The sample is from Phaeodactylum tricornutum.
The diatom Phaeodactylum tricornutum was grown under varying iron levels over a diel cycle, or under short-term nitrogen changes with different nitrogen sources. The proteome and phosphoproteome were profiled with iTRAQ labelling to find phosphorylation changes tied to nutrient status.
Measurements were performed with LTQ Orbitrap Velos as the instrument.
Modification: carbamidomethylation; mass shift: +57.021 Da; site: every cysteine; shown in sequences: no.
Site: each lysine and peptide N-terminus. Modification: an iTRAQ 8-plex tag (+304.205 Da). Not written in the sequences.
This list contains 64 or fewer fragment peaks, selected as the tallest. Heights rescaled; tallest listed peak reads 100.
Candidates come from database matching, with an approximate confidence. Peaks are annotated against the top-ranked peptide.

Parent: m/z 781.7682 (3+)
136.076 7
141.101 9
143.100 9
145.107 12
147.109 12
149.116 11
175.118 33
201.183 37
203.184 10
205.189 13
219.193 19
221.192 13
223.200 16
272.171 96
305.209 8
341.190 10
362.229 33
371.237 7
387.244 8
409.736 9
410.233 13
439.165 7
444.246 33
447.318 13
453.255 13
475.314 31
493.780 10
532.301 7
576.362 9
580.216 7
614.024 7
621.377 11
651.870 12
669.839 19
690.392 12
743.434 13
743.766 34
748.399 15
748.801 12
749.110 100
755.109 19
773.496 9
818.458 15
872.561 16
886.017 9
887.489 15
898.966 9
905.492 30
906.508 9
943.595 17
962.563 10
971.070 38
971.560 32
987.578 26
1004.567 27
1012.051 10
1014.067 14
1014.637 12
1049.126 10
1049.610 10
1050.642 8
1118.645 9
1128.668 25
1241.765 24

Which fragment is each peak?
y1 +R at 175.12; y2 +P at 272.17; y3 +S(ph) at 439.17; b1 +G at 362.23; b2 +I at 475.31; b3 +T at 576.36; b4 +N at 690.39; b5 +Q at 818.46; b6 +S at 905.49; b7 +V at 1004.57; y3-98 at 341.19; y4-98 at 773.50; y4-98(2+) at 387.24; y5-98 at 872.56; y6-98 at 943.60; y7-98 at 1014.64; y8-98 at 1128.67; y9-98 at 1241.77; y9-98(2+) at 621.38; y14-98(2+) at 886.02; b6-18 at 887.49; b14-98(2+) at 987.58; a2 at 447.32; prec-98(3+) at 749.11; cleaved tag at 305.21; b6 iso1 at 906.51

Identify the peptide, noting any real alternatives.
GITNQSVLNAAVKS(ph)PR
Confidence: 99%

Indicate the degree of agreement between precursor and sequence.
The mass error is -4.5 ppm, as the calculated m/z is 781.7717.

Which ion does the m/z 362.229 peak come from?
It is b1 at m/z 362.229: the first residue (G), charge 1+.

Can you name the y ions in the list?
y1, y2 and y3.